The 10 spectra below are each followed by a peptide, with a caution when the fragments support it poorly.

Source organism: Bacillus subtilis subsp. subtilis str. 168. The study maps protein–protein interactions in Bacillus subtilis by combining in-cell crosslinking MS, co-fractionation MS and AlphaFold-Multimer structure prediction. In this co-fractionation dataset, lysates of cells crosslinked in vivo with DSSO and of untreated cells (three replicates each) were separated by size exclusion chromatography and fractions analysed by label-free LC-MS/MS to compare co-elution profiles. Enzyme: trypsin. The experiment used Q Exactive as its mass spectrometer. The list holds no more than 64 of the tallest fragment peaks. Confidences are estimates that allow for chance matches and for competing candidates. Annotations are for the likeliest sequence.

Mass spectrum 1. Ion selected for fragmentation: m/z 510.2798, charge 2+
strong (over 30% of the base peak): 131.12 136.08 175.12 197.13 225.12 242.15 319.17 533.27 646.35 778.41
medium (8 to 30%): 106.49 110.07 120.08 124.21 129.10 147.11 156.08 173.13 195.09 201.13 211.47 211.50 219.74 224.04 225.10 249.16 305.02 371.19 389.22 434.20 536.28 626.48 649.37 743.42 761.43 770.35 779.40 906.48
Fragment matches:
175.12,y1
389.22,y3
536.28,y4
649.37,y5
778.41,y6
906.48,y7
242.15,b2
371.19,b3
225.12,b2-NH3
120.08,imm(F)
Top hit: IQELFE[+14.0157]AR
How sure: 85%
Precursor error: +0.3 ppm

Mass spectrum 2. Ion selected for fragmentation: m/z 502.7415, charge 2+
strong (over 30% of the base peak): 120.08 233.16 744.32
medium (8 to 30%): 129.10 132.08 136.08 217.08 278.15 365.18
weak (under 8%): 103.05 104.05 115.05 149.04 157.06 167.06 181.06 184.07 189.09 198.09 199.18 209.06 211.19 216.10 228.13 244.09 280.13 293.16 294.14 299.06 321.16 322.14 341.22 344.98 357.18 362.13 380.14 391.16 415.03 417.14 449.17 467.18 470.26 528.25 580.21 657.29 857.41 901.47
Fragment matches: no ion series assigned
Top hit: no confident match

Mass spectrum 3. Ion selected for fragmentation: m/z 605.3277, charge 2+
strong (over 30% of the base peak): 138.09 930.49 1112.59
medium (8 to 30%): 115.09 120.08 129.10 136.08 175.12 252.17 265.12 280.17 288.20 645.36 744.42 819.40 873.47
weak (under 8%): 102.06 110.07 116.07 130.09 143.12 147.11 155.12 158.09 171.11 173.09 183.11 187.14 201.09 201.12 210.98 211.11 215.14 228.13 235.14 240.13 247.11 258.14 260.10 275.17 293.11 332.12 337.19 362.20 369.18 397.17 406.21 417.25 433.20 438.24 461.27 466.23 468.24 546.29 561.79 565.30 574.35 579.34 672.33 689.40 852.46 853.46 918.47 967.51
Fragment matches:
175.12,y1
417.25,y3
546.29,y4
645.36,y5
565.30,b5
158.09,y1-NH3
102.06,imm(E)
120.08,imm(F)
Top hit: TTFKSVEE[+14.0157]VR
How sure: 35%

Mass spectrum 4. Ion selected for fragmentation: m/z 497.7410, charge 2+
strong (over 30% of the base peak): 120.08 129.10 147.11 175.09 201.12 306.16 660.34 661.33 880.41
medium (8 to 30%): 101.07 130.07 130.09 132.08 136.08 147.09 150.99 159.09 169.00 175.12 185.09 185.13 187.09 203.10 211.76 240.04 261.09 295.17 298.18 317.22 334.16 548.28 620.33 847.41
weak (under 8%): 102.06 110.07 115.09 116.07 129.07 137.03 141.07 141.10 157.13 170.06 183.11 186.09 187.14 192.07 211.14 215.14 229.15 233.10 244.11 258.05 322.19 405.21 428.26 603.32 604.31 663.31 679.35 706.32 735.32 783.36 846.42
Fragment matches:
175.12,y1
405.21,y3
604.31,y5
661.33,y6
847.41,y7
334.16,b2
306.16,a2
101.07,imm(Q)
120.08,imm(F)
159.09,imm(W)
Top hit: FWGAQTQ[+0.9840]R
How sure: 90%
Could also be: FWGAQ[+0.9840]TQR (confidence 5%)
Positional isomers that this scan does not fully resolve.
Precursor error: +0.6 ppm

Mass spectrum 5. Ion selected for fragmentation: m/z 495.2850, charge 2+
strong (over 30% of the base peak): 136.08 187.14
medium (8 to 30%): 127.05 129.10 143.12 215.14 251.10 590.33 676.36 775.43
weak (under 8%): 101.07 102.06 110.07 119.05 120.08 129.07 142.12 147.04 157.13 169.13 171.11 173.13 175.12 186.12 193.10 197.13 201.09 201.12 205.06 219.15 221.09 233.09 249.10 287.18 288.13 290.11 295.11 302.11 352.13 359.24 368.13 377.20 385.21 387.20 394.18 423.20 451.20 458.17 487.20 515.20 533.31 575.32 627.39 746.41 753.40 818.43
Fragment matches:
175.12,y1
575.32,y5
676.36,y6
775.43,y7
215.14,b2
197.13,b2-H2O
187.14,a2
Top hit: TIVTSE[+14.0157]IGR
How sure: 75%
Could also be: TIVTSEIGR[+14.0157] (confidence 5%)
Positional isomers that this scan does not fully resolve.

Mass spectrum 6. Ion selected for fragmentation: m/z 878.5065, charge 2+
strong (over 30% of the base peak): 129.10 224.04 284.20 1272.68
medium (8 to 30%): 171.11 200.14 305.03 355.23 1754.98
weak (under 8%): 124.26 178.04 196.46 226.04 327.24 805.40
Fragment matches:
805.40,y7
1272.68,y11
171.11,b2
284.20,b3
355.23,b4
327.24,a4
200.14,AK internal
Top hit: GILAKPLKEGTETIER at M+1
How sure: 90%

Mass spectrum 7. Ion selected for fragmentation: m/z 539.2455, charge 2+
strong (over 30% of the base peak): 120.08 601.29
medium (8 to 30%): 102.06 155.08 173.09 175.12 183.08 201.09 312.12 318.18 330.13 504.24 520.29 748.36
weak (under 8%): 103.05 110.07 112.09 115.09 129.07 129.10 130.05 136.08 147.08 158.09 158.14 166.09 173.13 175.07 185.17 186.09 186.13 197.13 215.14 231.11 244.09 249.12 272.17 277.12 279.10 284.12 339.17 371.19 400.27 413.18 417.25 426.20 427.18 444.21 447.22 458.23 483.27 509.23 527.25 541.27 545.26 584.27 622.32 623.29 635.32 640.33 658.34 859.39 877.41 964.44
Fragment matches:
175.12,y1
318.18,y2
447.22,y3
504.24,y4
601.29,y5
748.36,y6
877.41,y7
201.09,b2
330.13,b3
158.09,y1-NH3
584.27,y5-NH3
859.39,y7-H2O
183.08,b2-H2O
312.12,b3-H2O
102.06,a1
173.09,a2
155.08,PG internal
249.12,EF-CO internal
277.12,EF internal
284.12,PGE internal
427.18,PGEE[+14.0157] internal
112.09,imm(R-NH3)
120.08,imm(F)
Top hit: EAEFPGEE[+14.0157]R
How sure: 85%
Precursor error: -0.9 ppm

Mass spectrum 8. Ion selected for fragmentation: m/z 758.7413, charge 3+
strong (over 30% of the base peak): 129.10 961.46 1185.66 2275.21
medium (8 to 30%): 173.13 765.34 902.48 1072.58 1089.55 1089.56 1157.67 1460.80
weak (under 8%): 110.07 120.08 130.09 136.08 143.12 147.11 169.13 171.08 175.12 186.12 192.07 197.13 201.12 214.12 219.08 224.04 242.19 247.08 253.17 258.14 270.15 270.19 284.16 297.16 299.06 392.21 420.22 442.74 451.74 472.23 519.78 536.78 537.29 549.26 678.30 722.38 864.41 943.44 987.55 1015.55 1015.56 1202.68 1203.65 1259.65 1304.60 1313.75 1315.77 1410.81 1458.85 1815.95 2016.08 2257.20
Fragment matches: no ion series assigned
Top hit: no reliable match

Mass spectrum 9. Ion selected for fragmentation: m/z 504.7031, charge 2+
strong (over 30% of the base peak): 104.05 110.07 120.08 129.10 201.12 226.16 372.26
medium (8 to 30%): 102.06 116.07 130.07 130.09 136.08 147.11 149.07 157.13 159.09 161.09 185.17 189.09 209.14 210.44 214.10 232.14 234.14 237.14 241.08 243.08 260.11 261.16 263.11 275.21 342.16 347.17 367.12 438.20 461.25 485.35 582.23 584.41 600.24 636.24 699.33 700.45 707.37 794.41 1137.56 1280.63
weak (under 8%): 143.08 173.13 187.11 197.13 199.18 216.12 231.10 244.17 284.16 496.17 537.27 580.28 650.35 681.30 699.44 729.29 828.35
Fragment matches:
232.14,y2
347.17,y3
636.24,y5
159.09,imm(W)
Top hit: WWC[+71.0371]N[+0.9840]DGR
How sure: 25%

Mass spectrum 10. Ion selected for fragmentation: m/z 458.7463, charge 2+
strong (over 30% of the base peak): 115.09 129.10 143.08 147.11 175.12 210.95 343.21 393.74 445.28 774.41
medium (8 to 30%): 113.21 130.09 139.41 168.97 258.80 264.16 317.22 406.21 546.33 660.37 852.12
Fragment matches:
147.11,y1
317.22,y3
445.28,y5
546.33,y6
660.37,y7
774.41,y8
143.08,b2
129.10,y1-H2O
130.09,y1-NH3
115.09,a2
Top hit: AANNTGAAVK
How sure: 99%
Precursor error: +0.7 ppm